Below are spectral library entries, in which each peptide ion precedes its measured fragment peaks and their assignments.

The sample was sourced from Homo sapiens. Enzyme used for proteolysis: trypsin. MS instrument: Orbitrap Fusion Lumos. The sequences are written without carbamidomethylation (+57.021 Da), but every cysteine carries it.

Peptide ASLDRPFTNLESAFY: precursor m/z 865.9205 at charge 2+
141.75 105
175.12 127
178.19 326
182.08 262 y1+
185.09 170
185.16 207
191.12 164 int. AF-CO
213.16 245
219.11 220 int. AF
241.08 132
253.24 133
276.10 444
290.29 142
298.18 477
329.15 836 y2+
379.21 230
421.05 125
501.75 289 b9++
543.29 264 b5+
544.30 242
558.29 459 b10++
616.61 148
648.80 147
657.33 319 b12-H2O++
787.41 317 b7+
945.49 170
1002.49 711 b9+
1115.58 463 b10+
1142.58 176
1216.63 233 a11+
1244.63 585 b11+
1251.58 408
1313.65 220 b12-H2O+
1315.60 283
1316.56 196
1331.66 345 b12+
1350.66 175
1374.70 787 a13+
1402.70 999 b13+
Chance of being right: 99%